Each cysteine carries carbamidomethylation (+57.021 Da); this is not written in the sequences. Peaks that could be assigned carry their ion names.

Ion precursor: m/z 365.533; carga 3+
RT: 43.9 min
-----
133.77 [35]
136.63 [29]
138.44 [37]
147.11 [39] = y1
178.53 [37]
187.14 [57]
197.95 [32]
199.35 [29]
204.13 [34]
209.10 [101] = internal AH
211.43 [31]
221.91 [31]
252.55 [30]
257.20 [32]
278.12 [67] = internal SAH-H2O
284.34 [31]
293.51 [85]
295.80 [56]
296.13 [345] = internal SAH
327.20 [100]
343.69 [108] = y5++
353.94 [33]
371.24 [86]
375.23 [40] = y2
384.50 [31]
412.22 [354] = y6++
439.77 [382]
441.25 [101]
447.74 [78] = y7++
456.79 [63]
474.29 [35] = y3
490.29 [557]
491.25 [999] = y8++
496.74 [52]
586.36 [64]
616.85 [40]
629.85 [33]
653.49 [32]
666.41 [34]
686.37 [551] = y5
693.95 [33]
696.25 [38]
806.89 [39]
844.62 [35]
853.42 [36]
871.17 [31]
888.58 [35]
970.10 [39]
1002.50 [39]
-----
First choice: LSAHPDVK[Succinyl]K (0.80) or LSAHPDVKK[Succinyl] (0.15)
These differ only in where the modification sits.
Observed mass: 1093.577 Da

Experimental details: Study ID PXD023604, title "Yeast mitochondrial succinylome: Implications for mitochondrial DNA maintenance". Sample organism: Saccharomyces cerevisiae. The sample: material: mitochondria (mitoplasts); genotype: wild type; extract: anti-succinyllysine enrichment. The peptides come from proteins digested with trypsin. Which instrument and fragmentation? LTQ Orbitrap Elite and HCD.